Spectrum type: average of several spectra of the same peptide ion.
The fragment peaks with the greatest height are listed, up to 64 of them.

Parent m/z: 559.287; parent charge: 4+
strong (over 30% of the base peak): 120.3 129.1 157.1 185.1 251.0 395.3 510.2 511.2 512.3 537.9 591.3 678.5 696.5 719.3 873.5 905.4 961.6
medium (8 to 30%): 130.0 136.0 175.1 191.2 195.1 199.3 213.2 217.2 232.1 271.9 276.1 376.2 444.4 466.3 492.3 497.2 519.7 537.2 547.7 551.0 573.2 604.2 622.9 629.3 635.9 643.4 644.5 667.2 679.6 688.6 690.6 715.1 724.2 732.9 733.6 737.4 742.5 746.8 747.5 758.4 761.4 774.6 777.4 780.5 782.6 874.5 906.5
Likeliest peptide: RDATFKPDYLDGLVMHVEK (prob. 0.99)
Chemical formula: C100H156N26O30S; Theoretical neutral mass: 2233.1201 Da; Matched intensity: 24%; Bonds covered: 9 of 18; Protein match: Lipopolysaccharide core heptose(II)-phosphate phosphatase (ais, P45565); Protein's organism: Escherichia coli
Ions assigned:
- a1 or y1-H2O, 129.1
- b5, 591.3
- b6, 719.3
- F immonium, 120.3
- b12^2, 690.6
- y6, 742.5
- b13^2, 746.8
- Y immonium, 136.0
- y5, 643.4
- b8^2, 466.3
- b4, 444.4
- y2, 276.1
- y13^2, 758.4
- b9^2, 547.7

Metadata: The sample under study is from Escherichia coli. Acquired with HCD fragmentation. MS2 resolution: low (0.5 m/z tolerance).